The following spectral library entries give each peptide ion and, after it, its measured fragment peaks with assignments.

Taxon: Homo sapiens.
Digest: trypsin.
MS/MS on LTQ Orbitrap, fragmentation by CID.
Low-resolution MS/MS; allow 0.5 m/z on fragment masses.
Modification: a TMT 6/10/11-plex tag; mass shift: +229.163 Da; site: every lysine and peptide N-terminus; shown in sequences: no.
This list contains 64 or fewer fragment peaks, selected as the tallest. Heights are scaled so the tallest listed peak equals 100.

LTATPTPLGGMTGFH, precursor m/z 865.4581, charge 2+
1458.54 [100]
1574.70 [59] [b14]
856.51 [52] [parent-H2O(2+)]
616.30 [51] [b4]
1459.55 [49]
814.41 [38] [b6]
1114.55 [37] [y11]
272.10 [28]
916.48 [28] [y9]
705.92 [25]
1024.53 [25] [b8]
1269.71 [23] [b11]
1370.76 [20] [b12]
716.39 [18]
843.37 [18]
1081.65 [17] [b9]
1215.44 [15] [y12]
515.18 [14] [b3]
1387.60 [13] [y14]
1241.73 [13] [a11]
1575.89 [12] [b14 isotope]
1427.71 [12] [b13]
847.27 [11]
1572.66 [11]
569.74 [11]
1571.71 [11]
1138.68 [11] [b10]
1115.57 [11] [y11 isotope]
717.31 [10]
572.22 [10]
461.08 [10] [y4]
996.47 [10] [a8]
700.33 [9]
444.23 [9] [b2]
834.41 [8]
995.46 [8]
343.15 [7] [b1]
360.03 [7] [y3]
799.27 [7]
900.56 [7]
489.22 [7]
1546.76 [7] [a14]
845.43 [7]
588.26 [7] [a4]
1031.52 [7]
829.59 [7]
433.21 [6]
847.90 [6]
649.13 [6] [y6]
701.35 [6]
560.83 [6]
676.82 [6]
931.37 [6]
714.34 [5]
733.38 [5]
813.59 [5]
959.58 [5]
1460.61 [5]
1096.40 [5] [y11-H2O]
816.01 [5]
918.23 [5]
1216.45 [5] [y12 isotope]
1130.80 [5]
617.45 [5] [b4 isotope]
Conf.: 99%

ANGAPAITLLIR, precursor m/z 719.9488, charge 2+
711.20 [100]
896.51 [97] [y8]
454.11 [63] [b3-H2O]
1280.64 [62]
543.28 [59] [b4]
1281.88 [44]
909.31 [41]
907.14 [39]
824.43 [39] [b7]
1151.74 [38] [b10]
515.27 [35] [a4]
1138.53 [34] [y11]
472.10 [28] [b3]
1264.81 [26] [b11]
463.16 [23]
301.06 [23] [b1]
510.74 [23]
1001.43 [21]
1024.42 [21] [y10]
1209.49 [21]
1139.34 [21] [y11 isotope]
697.94 [20]
673.64 [20]
708.42 [19]
711.91 [18]
895.08 [15]
611.69 [15]
689.60 [14]
925.66 [13] [b8]
898.58 [12]
415.24 [12] [b2]
1210.62 [12]
1411.45 [11]
384.13 [11] [y3-NH3]
834.01 [11]
627.54 [11]
671.23 [11]
1038.51 [11] [b9]
792.52 [11]
634.77 [10]
230.05 [10]
907.82 [10]
1004.18 [9]
967.60 [9] [y9]
795.89 [9]
365.28 [8]
959.05 [8]
412.45 [8]
879.63 [8] [y8-NH3]
897.74 [8]
1265.47 [8]
885.51 [7]
1087.07 [7]
598.06 [7]
514.23 [7] [y4]
699.25 [7]
609.69 [7]
882.89 [7]
1151.12 [7]
497.44 [7] [y4-NH3]
1245.70 [7]
869.23 [7]
526.31 [6] [b4-NH3]
591.14 [6]
Conf.: 99%